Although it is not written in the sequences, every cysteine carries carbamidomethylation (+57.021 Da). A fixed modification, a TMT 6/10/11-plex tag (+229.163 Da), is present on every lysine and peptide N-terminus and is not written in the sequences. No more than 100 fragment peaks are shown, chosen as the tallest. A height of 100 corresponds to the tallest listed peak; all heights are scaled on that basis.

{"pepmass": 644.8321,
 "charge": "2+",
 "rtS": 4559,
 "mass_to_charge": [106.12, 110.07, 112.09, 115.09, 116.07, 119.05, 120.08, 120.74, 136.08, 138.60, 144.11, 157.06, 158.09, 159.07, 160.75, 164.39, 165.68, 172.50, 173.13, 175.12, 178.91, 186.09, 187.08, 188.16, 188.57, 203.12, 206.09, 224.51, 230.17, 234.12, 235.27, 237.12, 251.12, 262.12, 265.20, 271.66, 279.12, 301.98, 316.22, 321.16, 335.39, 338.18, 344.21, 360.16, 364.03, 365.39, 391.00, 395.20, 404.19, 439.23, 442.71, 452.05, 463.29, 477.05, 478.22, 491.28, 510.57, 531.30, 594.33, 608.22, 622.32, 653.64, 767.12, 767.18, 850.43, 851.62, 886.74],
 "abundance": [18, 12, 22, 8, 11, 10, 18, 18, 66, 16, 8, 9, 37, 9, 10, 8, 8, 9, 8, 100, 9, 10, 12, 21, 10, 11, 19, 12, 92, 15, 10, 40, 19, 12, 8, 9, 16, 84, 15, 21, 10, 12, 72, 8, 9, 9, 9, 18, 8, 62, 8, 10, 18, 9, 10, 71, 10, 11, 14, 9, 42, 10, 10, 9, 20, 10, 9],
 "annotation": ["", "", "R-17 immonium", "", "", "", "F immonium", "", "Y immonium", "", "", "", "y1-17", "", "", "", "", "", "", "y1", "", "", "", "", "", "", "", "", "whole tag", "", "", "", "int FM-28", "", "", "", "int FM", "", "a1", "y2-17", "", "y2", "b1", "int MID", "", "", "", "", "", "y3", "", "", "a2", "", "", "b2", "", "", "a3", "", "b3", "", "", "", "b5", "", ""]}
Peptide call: NFMIDTYR
P(correct): 99%
Also possible: nothing close
Modifications: only the fixed ones | Formula: C55[13C]4H90N13[15N]O16S | Precursor mass error: +0.9 ppm | Share of listed intensity explained: 54% | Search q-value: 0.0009 | Protein: Brahma associated protein 155 kDa (mor, Q9VF03) | Position in protein: 493-500 | Species: Drosophila melanogaster | Measured neutral mass: 1287.650 Da | Order not shown by the fragments: I4-D5

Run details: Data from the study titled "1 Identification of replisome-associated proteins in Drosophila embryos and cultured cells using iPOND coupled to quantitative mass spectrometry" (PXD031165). Source species: Drosophila melanogaster. Experimental condition: material: whole embryos; time: 3-5 h after egg laying (post-MZT); extract: iPOND streptavidin pull-down of EdU-labelled nascent chromatin; multiplexed conditions: EdU pulse and thymidine chase replicates. Protein cleavage by trypsin. How were the ions fragmented? By HCD.